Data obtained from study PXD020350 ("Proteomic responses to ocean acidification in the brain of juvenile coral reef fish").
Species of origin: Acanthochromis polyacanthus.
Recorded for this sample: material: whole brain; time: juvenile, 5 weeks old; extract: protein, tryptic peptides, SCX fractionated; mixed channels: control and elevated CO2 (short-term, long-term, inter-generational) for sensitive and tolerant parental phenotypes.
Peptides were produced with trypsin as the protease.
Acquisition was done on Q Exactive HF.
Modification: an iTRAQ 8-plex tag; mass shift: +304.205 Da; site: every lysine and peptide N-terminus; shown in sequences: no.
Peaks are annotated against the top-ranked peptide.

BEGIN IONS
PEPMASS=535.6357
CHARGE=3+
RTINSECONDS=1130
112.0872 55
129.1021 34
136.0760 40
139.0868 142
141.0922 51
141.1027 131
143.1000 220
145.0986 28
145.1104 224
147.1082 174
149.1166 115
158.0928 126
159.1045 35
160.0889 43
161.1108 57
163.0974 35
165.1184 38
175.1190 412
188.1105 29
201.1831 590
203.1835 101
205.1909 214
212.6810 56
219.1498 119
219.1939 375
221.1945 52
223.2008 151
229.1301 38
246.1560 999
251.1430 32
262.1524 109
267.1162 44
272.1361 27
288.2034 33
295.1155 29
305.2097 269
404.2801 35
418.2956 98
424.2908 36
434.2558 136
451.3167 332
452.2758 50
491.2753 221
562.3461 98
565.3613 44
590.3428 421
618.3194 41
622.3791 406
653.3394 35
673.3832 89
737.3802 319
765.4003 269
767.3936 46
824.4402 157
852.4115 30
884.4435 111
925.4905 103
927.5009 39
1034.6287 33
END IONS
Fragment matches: {"451.32": "y1 +K", "565.36": "y2 +N", "622.38": "y3 +G", "434.26": "b1 +E", "491.28": "b2 +G", "590.34": "b3 +V", "737.38": "b4 +M[Oxidation]", "884.44": "b5 +F", "673.38": "b4-CH4SO", "562.35": "a3", "305.21": "whole tag"}
Top hit: EGVM[Oxidation]FVGNK
Confidence: 98%
Alternatives: none
Error: -0.0 ppm | Bonds covered: 8 of 8